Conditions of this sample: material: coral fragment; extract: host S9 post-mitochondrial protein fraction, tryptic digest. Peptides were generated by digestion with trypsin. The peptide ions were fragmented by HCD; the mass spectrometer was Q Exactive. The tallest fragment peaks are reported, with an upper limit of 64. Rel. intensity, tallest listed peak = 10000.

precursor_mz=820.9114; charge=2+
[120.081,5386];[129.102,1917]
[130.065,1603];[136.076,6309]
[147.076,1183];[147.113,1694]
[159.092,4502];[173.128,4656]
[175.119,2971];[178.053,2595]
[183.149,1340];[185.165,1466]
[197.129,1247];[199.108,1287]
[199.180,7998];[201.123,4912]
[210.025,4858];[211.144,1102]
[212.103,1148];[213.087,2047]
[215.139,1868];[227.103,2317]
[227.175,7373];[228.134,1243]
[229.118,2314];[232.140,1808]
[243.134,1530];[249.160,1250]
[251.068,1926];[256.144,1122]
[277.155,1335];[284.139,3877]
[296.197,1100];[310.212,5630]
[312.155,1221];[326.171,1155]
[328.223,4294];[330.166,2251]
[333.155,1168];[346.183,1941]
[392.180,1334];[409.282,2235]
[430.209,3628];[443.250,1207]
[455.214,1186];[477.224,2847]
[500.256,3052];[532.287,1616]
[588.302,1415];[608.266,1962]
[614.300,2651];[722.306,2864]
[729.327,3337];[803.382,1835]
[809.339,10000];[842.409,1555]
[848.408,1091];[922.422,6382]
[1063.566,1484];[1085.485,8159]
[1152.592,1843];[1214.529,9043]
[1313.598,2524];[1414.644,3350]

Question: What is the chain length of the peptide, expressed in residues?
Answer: Residue count: 14.

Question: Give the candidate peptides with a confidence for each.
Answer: LLTVEYLSNMMNGR, probability 99%

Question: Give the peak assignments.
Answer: 809.339 y7; 1214.529 y10; 1085.485 y9; 199.180 a2; 227.175 b2; 922.422 y8; 136.076 imm. Y; 310.212 b3-H2O; 201.123 TV internal; 173.128 TV-CO internal; 328.223 b3; 1414.644 y12; 175.119 y1; 722.306 y6; 477.224 y4; 1313.598 y11; 229.118 VE internal; 330.166 TVE internal; 409.282 b4-H2O; 608.266 y5; 346.183 y3; 215.139 LT internal; 232.140 y2; 277.155 YL internal; 392.180 VEY internal; 249.160 YL-CO internal; 197.129 LT-H2O internal; 312.155 TVE-H2O internal; 443.250 LTVE internal

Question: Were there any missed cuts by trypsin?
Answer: None present.

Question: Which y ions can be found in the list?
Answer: y1, y2, y3, y4, y5, y6, y7, y8, y9, y10, y11 and y12.

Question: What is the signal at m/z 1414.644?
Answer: What appears at m/z 1414.644 is y12, namely the last 12 residues (TVEYLSNMMNGR), charge 1+.